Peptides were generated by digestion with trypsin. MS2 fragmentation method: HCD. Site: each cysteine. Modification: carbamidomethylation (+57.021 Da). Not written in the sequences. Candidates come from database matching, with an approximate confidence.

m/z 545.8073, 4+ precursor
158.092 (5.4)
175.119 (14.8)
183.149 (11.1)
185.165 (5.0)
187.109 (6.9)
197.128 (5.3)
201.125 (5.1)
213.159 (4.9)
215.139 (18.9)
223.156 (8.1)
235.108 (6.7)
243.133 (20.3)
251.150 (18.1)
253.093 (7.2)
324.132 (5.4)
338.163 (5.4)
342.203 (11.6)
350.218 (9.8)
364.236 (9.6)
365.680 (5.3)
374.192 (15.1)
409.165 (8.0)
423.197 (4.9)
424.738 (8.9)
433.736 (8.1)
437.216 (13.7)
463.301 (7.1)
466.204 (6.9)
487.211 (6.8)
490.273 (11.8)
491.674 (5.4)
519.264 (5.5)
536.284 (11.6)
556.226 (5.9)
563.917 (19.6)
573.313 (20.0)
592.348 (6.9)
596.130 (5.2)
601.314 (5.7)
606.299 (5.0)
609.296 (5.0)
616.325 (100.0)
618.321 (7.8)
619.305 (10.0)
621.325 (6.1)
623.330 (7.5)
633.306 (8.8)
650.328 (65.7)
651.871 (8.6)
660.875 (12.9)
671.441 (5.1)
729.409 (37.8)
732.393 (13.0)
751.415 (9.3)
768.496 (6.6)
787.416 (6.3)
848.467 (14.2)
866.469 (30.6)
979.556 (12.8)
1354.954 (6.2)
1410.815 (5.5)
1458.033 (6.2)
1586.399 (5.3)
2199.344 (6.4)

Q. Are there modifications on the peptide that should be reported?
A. No, there is none to report.

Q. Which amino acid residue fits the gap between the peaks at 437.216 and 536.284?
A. The spacing of 99.068 matches valine (V), whose residue mass is 99.068.

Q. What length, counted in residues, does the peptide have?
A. It has 19 residues.

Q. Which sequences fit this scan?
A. IAHDVNPLEIVLHLPALCR (0.99)

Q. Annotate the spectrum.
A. {"y1": 175.119, "y4": 519.264, "y5": 616.325, "y6": 729.409, "y7": 866.469, "y7++": 433.736, "y8": 979.556, "y8++": 490.273, "y11++": 660.875, "b4": 437.216, "b5": 536.284, "b6": 650.328, "b7++": 374.192, "y1-NH3": 158.092, "y11-H2O++": 651.871, "b6-NH3": 633.306, "b7-NH3++": 365.680, "int IV-CO": 185.165, "int IV": 213.159, "int LE-CO": 215.139, "int LH-CO": 223.156, "int LE": 243.133, "int LH": 251.150, "int HD": 253.093, "int AHD": 324.132, "int EIV": 342.203, "int VLH": 350.218, "int LHL": 364.236, "int AHDV": 423.197, "int IVLH": 463.301, "int HDVN": 466.204}

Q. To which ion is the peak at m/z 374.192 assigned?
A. For m/z 374.192, the assignment is b7++: the first 7 residues (IAHDVNP), charge 2+.